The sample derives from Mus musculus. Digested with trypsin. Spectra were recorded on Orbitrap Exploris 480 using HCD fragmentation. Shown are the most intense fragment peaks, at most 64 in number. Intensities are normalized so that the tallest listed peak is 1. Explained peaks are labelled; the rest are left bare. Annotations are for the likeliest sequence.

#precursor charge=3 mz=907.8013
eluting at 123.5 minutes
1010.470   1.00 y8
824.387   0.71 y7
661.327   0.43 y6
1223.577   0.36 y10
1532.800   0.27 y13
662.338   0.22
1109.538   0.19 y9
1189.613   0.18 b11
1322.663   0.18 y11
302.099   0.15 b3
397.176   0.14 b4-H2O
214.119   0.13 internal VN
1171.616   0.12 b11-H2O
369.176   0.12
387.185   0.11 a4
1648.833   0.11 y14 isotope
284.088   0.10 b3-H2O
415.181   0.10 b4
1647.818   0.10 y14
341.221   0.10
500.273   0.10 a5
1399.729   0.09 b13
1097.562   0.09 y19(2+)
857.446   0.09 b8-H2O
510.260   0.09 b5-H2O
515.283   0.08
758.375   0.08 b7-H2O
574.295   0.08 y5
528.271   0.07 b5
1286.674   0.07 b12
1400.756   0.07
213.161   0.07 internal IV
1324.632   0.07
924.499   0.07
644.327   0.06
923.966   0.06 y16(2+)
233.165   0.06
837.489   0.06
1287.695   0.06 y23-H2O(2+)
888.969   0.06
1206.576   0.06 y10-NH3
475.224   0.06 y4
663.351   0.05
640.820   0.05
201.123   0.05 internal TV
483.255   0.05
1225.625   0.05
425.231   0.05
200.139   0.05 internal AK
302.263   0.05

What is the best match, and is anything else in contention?
EGDLLFTVAKDPIVNVWYSVNGER
Posterior probability: 99%
Other contenders: none